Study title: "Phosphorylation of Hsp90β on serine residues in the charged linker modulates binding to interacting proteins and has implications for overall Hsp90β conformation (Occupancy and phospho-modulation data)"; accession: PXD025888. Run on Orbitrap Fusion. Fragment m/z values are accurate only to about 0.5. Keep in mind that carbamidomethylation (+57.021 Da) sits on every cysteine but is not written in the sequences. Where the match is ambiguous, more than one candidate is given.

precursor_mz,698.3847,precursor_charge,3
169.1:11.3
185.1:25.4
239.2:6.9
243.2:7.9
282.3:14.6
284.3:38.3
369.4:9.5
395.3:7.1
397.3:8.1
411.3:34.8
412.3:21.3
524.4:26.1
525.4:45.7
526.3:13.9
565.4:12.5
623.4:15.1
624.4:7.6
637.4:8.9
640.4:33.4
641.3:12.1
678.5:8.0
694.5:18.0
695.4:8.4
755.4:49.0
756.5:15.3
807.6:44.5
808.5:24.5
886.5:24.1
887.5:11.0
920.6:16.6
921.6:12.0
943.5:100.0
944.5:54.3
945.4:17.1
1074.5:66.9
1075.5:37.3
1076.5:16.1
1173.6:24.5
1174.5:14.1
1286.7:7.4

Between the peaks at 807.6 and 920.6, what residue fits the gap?
The residue mass of leucine or isoleucine (L/I) is 113.1, which matches the gap of 113.0.

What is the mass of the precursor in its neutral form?
2092.132 Da, which is the difference m/z − 1.00728 multiplied by 3.

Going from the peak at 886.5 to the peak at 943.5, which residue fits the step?
The residue mass of glycine (G) is 57.0, which matches the gap of 57.0.

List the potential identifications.
LGILPALEIVMGMDDLQVR(+10.01) [high, 99%]

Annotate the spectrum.
185.1  y1
284.3  y2 or b3
369.4  a4
395.3  y3-NH3
397.3  b4
412.3  y3
525.4  y4
526.3  y4 M+1
565.4  b6
623.4  y5-NH3
624.4  y5-NH3 M+1
640.4  y5
641.3  y5 M+1
678.5  b7
755.4  y6
756.5  y6 M+1
807.6  b8
808.5  b8 M+1
886.5  y7
887.5  y7 M+1
920.6  b9
921.6  b9 M+1
943.5  y8
944.5  y8 M+1
1074.5  y9
1075.5  y9 M+1
1173.6  y10
1174.5  y10 M+1
1286.7  y11

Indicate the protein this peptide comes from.
Serine/threonine-protein phosphatase 4 regulatory subunit 3B (PPP4R3B, Q5MIZ7), residues 362 to 380.